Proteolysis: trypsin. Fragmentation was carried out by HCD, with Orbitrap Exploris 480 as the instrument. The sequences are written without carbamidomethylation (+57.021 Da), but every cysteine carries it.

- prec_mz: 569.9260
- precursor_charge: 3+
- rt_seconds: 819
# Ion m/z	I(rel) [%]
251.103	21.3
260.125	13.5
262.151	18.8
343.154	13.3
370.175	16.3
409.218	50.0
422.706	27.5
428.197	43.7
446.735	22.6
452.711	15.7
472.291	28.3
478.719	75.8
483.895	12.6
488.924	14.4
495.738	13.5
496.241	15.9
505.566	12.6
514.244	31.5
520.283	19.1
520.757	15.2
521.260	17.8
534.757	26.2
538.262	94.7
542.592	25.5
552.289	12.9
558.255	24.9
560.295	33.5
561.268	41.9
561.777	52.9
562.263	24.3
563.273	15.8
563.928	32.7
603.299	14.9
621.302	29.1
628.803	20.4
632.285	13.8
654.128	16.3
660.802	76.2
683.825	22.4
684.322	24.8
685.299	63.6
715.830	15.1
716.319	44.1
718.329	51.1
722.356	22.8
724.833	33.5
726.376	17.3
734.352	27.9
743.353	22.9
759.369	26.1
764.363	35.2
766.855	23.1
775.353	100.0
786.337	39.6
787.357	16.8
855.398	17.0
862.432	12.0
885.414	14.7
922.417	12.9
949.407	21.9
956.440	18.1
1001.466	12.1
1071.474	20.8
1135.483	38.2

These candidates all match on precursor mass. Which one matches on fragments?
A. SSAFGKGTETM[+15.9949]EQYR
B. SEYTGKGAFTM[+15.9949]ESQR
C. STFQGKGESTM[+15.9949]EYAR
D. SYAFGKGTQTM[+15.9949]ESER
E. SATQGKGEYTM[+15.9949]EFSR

E, namely SATQGKGEYTM[+15.9949]EFSR.

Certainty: high, 99%
Peak identities:
- y2, 262.151
- y3, 409.218
- y4, 538.262
- y5, 685.299
- y5(2+), 343.154
- y6, 786.337
- y7, 949.407
- y9, 1135.483
- y10(2+), 632.285
- y11(2+), 660.802
- y12(2+), 724.833
- y13(2+), 775.353
- b3, 260.125
- b8, 759.369
- b9, 922.417
- y5-CH4SO, 621.302
- y7-CH4SO, 885.414
- y9-CH4SO, 1071.474
- y11-CH4SO(2+), 628.803
- y12-H2O(2+), 715.830
- y12-NH3(2+), 716.319
- y13-CH4SO(2+), 743.353
- b4-H2O, 370.175
- b9-H2O(2+), 452.711
- precursor-H2O(3+), 563.928